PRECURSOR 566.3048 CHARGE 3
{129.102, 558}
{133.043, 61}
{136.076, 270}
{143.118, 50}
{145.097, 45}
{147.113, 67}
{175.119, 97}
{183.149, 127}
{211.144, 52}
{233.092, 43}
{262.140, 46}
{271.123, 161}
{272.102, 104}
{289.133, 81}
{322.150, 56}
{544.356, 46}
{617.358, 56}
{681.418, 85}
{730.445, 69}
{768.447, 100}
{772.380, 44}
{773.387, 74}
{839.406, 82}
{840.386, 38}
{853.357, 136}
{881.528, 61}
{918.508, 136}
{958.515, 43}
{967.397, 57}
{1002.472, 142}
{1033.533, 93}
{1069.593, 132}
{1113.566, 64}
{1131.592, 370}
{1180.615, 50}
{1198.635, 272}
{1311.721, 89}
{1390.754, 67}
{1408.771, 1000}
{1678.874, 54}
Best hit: C(+57.02)KPIEGMLSHQLKR
Probability correct: 0.98
Elemental formula: C72H125N23O20S2 | Calculated monoisotopic mass: 1695.8913 Da | Bonds covered: 9 of 13 | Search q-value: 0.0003 | Observed mass: 1695.893 Da
Matched peaks: 175.119 (y1 +R) | 544.356 (y4 +QLK) | 681.418 (y5 +H) | 768.447 (y6 +S) | 881.528 (y7 +L) | 1069.593 (y9 +GM) | 1198.635 (y10 +E) | 1311.721 (y11 +I) | 1408.771 (y12 +P) | 289.133 (b2 +C(+57.02)K) | 1180.615 (y10-H2O) | 1390.754 (y12-H2O) | 271.123 (b2-H2O) | 133.043 (a1) | 183.149 (internal PI-CO) | 211.144 (internal PI)

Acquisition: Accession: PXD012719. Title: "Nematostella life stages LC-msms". Species sampled: Nematostella vectensis. Protease for the digest: trypsin. Mass spectrometer: Q Exactive. The software merged each recognised isotope cluster into one peak at charge 1.